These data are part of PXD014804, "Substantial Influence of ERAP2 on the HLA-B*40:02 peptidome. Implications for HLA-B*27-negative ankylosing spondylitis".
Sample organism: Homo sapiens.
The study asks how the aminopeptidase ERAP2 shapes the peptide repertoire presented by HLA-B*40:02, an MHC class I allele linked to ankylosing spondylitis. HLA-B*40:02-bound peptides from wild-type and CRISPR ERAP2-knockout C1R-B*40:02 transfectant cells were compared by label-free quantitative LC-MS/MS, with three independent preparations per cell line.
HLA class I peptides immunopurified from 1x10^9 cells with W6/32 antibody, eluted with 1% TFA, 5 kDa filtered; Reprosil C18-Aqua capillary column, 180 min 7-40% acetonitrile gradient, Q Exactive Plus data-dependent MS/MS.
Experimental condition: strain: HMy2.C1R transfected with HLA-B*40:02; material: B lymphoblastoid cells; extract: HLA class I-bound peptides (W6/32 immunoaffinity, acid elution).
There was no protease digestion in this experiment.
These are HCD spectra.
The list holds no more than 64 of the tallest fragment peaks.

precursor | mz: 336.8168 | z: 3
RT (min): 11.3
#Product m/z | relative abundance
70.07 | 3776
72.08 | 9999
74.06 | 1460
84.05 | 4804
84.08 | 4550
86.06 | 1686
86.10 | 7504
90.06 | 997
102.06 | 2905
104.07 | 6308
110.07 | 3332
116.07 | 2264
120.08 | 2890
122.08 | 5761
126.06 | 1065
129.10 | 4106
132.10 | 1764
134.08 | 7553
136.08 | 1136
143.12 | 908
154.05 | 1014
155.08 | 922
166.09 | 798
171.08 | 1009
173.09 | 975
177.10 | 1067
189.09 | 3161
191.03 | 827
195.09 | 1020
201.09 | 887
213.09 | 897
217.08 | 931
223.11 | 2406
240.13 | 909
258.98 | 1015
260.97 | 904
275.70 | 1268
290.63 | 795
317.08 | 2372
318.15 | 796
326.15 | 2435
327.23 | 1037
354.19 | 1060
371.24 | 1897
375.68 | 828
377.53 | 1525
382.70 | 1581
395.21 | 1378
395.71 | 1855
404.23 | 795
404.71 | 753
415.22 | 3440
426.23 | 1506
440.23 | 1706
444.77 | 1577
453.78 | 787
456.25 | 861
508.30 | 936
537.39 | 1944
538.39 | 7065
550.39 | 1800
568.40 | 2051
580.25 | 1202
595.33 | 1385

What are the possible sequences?
EEVASHHEA, probability 95%

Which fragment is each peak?
72.08 (imm V), 84.05 (imm E-H2O), 110.07 (imm H), 102.06 (a1+), 326.15 (y6++), 580.25 (y5+), 90.06 (y1+), 201.09 (y2-H2O+), 375.68 (y7++), 290.63 (y5++)

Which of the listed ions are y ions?
y1, y5, y6 and y7.